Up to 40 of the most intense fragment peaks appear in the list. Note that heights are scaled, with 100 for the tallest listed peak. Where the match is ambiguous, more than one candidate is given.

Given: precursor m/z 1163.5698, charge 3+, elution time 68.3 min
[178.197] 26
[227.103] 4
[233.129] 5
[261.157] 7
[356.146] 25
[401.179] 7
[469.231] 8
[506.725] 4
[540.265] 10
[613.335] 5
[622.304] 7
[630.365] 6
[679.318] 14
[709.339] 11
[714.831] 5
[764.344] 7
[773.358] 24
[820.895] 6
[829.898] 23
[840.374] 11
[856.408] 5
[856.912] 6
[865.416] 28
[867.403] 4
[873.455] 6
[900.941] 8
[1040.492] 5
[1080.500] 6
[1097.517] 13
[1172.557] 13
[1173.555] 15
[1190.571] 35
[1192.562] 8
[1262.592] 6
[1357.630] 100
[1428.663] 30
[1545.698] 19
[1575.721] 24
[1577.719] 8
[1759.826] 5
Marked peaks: 1357.630 is y(12), 1190.571 is b(12), 1428.663 is y(13), 356.146 is internal-PEE, 1575.721 is y(14), 1545.698 is b(15), 1173.555 is b(12)-NH3, 679.318 is y(12)++, 1172.557 is b(12)-H2O, 1097.517 is y(10), 840.374 is y(7), 709.339 is y(6), 540.265 is y(10)-H2O++, 469.231 is internal-PEEL, 622.304 is y(5), 261.157 is b(2), 873.455 is b(9), 1080.500 is y(10)-NH3, 630.365 is b(6), 856.408 is b(9)-NH3, 714.831 is y(13)++, 1759.826 is y(16), 1040.492 is y(9), 613.335 is b(6)-NH3, 227.103 is internal-PE
Plausible peptides:
- IFVGNVDGADTTPEELAALFAPYGTVMSC[Propionamide]AVMK, very weak
Measured neutral mass: 3487.688 Da

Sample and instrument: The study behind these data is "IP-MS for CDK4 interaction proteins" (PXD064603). The sample was prepared from Homo sapiens. Recorded for this sample: strain: HEK-293T; material: cells; genotype: Flag empty vector; treatment: anti-Flag immunoprecipitation; time: 48 h after transfection; extract: Flag M2-agarose pull-down, SDS-PAGE. The protease here was trypsin. Fragmentation: HCD; instrument: Orbitrap Fusion Lumos.